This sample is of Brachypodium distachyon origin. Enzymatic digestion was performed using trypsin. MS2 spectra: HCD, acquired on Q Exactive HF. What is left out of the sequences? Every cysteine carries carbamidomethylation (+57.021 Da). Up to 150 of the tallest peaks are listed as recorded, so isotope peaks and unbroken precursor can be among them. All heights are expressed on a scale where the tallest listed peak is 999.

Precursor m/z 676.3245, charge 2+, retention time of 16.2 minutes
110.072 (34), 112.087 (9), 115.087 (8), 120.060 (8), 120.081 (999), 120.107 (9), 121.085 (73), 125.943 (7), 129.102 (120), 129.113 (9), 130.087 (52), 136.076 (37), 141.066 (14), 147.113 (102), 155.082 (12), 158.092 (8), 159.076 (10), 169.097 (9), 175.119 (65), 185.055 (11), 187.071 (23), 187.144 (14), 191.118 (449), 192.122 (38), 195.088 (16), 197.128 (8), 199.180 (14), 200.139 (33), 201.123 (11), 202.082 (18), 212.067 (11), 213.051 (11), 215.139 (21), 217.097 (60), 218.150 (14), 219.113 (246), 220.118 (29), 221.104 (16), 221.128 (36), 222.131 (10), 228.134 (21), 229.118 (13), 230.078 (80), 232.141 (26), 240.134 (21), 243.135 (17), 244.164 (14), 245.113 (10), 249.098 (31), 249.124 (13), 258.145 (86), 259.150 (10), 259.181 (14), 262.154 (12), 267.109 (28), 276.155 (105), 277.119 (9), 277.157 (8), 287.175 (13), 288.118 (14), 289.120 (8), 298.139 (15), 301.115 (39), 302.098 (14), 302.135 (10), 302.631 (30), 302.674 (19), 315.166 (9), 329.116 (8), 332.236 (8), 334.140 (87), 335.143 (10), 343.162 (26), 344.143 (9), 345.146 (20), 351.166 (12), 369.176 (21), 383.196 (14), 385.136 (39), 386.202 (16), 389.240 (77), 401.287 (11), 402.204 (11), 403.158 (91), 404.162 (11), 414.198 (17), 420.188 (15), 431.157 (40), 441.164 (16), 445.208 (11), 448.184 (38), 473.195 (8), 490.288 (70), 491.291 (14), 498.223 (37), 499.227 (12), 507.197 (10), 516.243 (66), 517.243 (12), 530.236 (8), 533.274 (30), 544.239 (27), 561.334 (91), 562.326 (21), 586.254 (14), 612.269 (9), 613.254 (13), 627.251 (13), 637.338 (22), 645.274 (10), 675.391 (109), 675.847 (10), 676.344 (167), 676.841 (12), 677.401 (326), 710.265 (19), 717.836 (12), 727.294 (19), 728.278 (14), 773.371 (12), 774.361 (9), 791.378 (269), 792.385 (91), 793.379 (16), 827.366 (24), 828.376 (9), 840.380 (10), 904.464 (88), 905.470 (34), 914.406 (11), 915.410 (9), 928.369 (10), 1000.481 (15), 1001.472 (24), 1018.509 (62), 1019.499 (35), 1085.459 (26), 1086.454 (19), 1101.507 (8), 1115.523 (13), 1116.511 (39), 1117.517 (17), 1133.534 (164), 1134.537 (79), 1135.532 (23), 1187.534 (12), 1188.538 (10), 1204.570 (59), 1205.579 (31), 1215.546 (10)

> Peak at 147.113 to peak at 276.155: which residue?
The interval measures 129.042 and matches glutamate (E), residue mass 129.043.

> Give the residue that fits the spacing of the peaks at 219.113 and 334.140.
That is a gap of 115.027, so it matches aspartate (D) (residue mass 115.027).

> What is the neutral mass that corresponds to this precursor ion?
(m/z − 1.00728) × 2 = 1350.634 Da.

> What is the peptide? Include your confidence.
FADNLDDATIEK
Posterior probability: 0.99
Alternative assignments: none

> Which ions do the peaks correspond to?
147.113 y1
276.155 y2
389.240 y3
490.288 y4
791.378 y7
904.464 y8
1018.509 y9
1133.534 y10
1204.570 y11
219.113 b2
334.140 b3
448.184 b4
129.102 y1-H2O
130.087 y1-NH3
258.145 y2-H2O
773.371 y7-H2O
1001.472 y9-NH3
1115.523 y10-H2O
1116.511 y10-NH3
431.157 b4-NH3
544.239 b5-NH3
191.118 a2
420.188 a4
159.076 internal AD-CO
187.071 internal AD
187.144 internal TI-CO
197.128 internal TI-H2O
200.139 internal NL-CO
201.123 internal LD-CO
202.082 internal DN-CO
215.139 internal TI
228.134 internal NL
229.118 internal LD
230.078 internal DN
243.135 internal IE
288.118 internal DAT
301.115 internal ADN
302.098 internal DDA
343.162 internal DNL
344.143 internal LDD
414.198 internal ADNL
120.081 F immonium
121.085 F immonium iso1
192.122 a2 iso1
220.118 b2 iso1
259.150 y2-H2O iso1
277.157 y2 iso1
335.143 b3 iso1
491.291 y4 iso1
792.385 y7 iso1
905.470 y8 iso1
1117.517 y10-NH3 iso1
1134.537 y10 iso1
1135.532 y10 iso2
1205.579 y11 iso1

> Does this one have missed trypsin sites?
No missed cleavages.